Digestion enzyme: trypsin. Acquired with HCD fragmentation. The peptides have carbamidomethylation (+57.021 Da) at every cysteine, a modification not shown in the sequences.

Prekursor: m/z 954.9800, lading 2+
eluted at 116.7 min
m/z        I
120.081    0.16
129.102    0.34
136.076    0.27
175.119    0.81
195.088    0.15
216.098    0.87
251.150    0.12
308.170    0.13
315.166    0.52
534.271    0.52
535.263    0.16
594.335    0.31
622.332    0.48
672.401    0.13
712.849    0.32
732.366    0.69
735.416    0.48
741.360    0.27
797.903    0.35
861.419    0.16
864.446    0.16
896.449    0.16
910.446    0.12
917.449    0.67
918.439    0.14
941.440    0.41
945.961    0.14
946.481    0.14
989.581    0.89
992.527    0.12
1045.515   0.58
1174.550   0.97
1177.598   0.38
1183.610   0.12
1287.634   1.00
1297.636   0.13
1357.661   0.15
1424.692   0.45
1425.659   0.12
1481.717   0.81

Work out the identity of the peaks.
y1 +R 175.119, y4 +PFD 534.271, y6 +PT 732.366, y9 +GGA 917.449, y10 +Q 1045.515, y11 +Q(deam) 1174.550, y12 +L 1287.634, y13 +H 1424.692, y13^2 712.849, y14 +G 1481.717, y14^2 741.360, y15^2 +L 797.903, b2 +TN 216.098, b3 +V 315.166, b6 +LGH 622.332, b7 +L 735.416, b9 +Q(deam)Q 992.527, b12 +GGA 1177.598, a6 594.335, int(GH) 195.088, int(HL) 251.150, int(LGH) 308.170, Imm-F 120.081

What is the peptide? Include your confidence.
  TNVLGHLQ(deam)QGGAPTPFDR (confidence 0.98)

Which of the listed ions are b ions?
b2, b3, b6, b7, b9 and b12.